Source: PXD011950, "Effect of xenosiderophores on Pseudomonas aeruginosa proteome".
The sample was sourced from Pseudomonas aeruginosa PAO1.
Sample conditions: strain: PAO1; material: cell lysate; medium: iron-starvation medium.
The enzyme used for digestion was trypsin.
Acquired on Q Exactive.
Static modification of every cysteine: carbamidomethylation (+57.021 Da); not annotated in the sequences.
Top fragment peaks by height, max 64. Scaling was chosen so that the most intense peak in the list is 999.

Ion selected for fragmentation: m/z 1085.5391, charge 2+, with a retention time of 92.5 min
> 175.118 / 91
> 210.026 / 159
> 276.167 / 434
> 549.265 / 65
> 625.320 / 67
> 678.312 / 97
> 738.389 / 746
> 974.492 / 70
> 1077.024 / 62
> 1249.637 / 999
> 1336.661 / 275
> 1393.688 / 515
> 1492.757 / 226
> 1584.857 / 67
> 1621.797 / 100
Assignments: 175.12 is y1; 276.17 is y2; 738.39 is y6; 1249.64 is y11; 625.32 is y11++; 1336.66 is y12; 1393.69 is y13; 1492.76 is y14; 1621.80 is y15; 549.27 is b5; 678.31 is b6; 1077.02 is precursor-NH3++
Assignment: VYSQAEVGSPPMSVPHLDTR
Probability: 0.90
Precursor mass error: +5.2 ppm; Intensity explained: 93%; Bonds covered: 8 of 19; Protein: Probable malate:quinone oxidoreductase 2 (mqo2, Q9HVF1); Residues: 288-307; Organism: Pseudomonas aeruginosa; Observed mass: 2169.064 Da; Order not shown by the fragments: V1-A5, P10-V14, P15-D18